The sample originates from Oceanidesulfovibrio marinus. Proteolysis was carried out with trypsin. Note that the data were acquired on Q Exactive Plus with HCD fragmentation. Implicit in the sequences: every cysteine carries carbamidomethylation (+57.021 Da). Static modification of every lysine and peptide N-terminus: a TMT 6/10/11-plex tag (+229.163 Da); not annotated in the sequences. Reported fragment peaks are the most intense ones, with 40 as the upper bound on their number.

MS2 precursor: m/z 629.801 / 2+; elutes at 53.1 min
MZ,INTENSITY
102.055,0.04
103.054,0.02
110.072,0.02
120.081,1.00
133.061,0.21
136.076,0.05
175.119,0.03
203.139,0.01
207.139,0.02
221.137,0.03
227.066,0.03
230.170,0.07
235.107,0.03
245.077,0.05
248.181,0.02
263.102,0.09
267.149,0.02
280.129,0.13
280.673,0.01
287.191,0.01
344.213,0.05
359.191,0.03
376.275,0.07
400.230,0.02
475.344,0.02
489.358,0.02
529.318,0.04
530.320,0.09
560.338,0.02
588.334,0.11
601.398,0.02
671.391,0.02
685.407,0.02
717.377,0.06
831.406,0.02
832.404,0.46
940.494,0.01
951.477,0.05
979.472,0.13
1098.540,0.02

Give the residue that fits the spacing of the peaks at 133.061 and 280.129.
Gap of 147.068 observed, consistent with residue mass 147.068 for phenylalanine (F).

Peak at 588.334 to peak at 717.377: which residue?
A difference of 129.043 is observed; it matches glutamate (E), residue mass 129.043.

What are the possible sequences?
GGPFEDFFN
Probability: 0.99

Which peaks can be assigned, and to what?
y(1)+ (133.06); y(2)+ (280.13); b(1)+ (287.19); b(2)+ (344.21); b(4)+ (588.33); b(5)+ (717.38); b(6)+ (832.40); b(7)+ (979.47); y(2)-NH3+ (263.10); a(4)+ (560.34); a(7)+ (951.48); internal ED-H2O (227.07); internal ED (245.08); immonium E (102.06); immonium F (120.08); whole tag (230.17)

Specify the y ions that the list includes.
y1 and y2.

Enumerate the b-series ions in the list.
b1, b2, b4, b5, b6 and b7.

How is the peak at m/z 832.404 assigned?
The peak at m/z 832.404 belongs to b(6)+, i.e. the first 6 residues (GGPFED), charge 1+.